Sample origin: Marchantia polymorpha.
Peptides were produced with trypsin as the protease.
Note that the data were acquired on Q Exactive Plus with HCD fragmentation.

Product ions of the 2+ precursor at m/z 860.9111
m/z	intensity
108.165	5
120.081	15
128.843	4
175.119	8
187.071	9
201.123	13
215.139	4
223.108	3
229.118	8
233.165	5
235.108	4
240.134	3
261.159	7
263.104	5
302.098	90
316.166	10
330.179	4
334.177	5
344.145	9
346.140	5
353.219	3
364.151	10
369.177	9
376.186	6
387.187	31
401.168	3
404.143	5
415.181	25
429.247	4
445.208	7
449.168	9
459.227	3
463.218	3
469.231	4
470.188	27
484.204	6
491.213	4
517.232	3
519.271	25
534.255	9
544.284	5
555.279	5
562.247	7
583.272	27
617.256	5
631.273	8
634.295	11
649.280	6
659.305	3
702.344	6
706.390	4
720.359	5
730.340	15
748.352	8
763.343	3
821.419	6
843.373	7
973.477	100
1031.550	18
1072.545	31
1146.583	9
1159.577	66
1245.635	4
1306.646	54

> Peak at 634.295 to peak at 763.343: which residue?
The spacing of 129.048 matches glutamate (E), whose residue mass is 129.043.

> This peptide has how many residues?
15 residues long.

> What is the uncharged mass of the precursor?
The calculation (m/z − 1.00728) × 2 returns 1719.808 Da.

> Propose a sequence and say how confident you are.
ADDIFSVIPEDC[Carbamidomethyl]LAR
Probability: 0.99

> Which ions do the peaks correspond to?
| m/z | ion |
|---|---|
| 175.12 | y1 |
| 519.27 | y4 |
| 634.30 | y5 |
| 763.34 | y6 |
| 973.48 | y8 |
| 1072.55 | y9 |
| 1159.58 | y10 |
| 1306.65 | y11 |
| 187.07 | b2 |
| 302.10 | b3 |
| 415.18 | b4 |
| 562.25 | b5 |
| 649.28 | b6 |
| 748.35 | b7 |
| 843.37 | y7-17 |
| 631.27 | b6-18 |
| 730.34 | b7-18 |
| 387.19 | a4 |
| 534.26 | a5 |
| 720.36 | a7 |
| 201.12 | internal DI-28 |
| 229.12 | internal DI |
| 233.17 | internal IF-28 |
| 235.11 | internal FS |
| 261.16 | internal IF |
| 316.17 | internal FSV-18 |
| 334.18 | internal FSV |
| 344.15 | internal DDI |
| 376.19 | internal DIF |
| 463.22 | internal DIFS |
| 491.21 | internal DDIF |
| 120.08 | imm(F) |